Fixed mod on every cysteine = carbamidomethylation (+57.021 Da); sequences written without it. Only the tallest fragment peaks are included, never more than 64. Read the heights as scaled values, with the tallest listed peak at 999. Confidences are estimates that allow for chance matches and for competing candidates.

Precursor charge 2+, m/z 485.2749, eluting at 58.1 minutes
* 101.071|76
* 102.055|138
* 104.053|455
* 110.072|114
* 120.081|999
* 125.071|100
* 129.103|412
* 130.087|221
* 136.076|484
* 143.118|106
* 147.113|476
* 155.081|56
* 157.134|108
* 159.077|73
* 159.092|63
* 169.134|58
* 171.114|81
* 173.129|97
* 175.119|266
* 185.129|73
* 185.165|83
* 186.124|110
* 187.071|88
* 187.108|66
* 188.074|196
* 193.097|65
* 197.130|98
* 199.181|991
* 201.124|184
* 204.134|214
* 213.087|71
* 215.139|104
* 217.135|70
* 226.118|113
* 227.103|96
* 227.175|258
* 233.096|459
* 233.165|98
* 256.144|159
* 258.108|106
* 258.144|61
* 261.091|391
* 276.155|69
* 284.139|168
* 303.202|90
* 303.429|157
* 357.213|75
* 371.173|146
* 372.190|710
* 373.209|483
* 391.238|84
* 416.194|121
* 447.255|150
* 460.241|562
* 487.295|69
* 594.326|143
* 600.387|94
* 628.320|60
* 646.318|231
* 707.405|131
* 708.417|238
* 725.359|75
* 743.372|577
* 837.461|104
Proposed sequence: LLPWSPEK
ID confidence: 80%
Close rivals: ILPWSPEK - 15%
Leucine and isoleucine cannot be told apart here.
Neutral mass: 968.535 Da
Ion assignments for the leading candidate:
y1: 147.113
y2: 276.155
y3: 373.209
y4: 460.241
y5: 646.318
y6: 743.372
y6^2: 372.190
b2: 227.175
y1-H2O: 129.103
y1-NH3: 130.087
y2-H2O: 258.144
y6-H2O: 725.359
a2: 199.181
internal PWS: 371.173
Imm-E: 102.055
Imm-W: 159.092

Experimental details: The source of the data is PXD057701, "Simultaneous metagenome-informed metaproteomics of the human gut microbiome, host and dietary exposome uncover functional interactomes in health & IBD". The study's record names Homo sapiens and Mus musculus. Digestion enzyme: trypsin. Peptides were fragmented with HCD.